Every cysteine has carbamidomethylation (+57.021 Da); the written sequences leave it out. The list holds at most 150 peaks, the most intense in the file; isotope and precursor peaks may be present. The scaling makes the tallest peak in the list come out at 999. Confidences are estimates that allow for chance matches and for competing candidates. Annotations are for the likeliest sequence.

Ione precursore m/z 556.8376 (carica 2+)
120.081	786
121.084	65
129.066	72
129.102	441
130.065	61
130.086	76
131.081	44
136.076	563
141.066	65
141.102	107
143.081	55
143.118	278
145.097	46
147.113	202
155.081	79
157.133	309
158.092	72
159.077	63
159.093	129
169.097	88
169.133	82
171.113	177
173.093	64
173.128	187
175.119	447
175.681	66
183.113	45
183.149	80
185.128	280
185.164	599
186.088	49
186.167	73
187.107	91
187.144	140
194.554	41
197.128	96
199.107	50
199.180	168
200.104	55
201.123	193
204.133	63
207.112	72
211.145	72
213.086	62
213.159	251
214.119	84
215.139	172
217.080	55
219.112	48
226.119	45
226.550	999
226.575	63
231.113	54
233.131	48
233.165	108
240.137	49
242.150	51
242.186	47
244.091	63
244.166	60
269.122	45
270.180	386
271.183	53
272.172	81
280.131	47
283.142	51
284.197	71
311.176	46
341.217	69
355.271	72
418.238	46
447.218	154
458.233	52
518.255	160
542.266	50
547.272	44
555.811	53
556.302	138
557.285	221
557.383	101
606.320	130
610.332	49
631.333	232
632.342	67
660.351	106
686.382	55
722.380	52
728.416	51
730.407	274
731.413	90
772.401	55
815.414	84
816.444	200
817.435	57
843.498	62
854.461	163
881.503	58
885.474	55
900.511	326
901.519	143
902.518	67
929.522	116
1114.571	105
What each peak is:
| m/z | ion |
|---|---|
| 147.113 | y1 |
| 204.133 | y2 |
| 447.218 | y5 |
| 518.255 | y6 |
| 631.333 | y7 |
| 730.407 | y8 |
| 843.498 | y9 |
| 900.511 | y10 |
| 213.159 | b2 |
| 270.180 | b3 |
| 129.102 | y1-H2O |
| 130.086 | y1-NH3 |
| 187.107 | y2-NH3 |
| 185.164 | a2 |
| 242.186 | a3 |
| 186.088 | internal AGG |
| 242.150 | internal LAG |
| 244.091 | internal GGE |
| 284.197 | internal LGI |
| 341.217 | internal VLAG |
| 186.167 | a2 isotope |
| 271.183 | b3 isotope |
| 632.342 | y7 isotope |
| 731.413 | y8 isotope |
| 901.519 | y10 isotope |
| 902.518 | y10 2nd isotope |
Interpretation: VLGIVLAGGEGK
Match confidence: 0.99
Other contenders: -
Modifications: none
Chemical formula: C50H89N13O15
Calculated monoisotopic mass: 1111.6601 Da
Share of listed intensity explained: 31%
Precursor neutral mass: 1111.661 Da
Residues the ladder does not order: V1-L2, G8-E10

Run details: Sample conditions: material: tomb wall material. enzyme=trypsin. Precursors were fragmented using HCD; instrument: Orbitrap Exploris 480.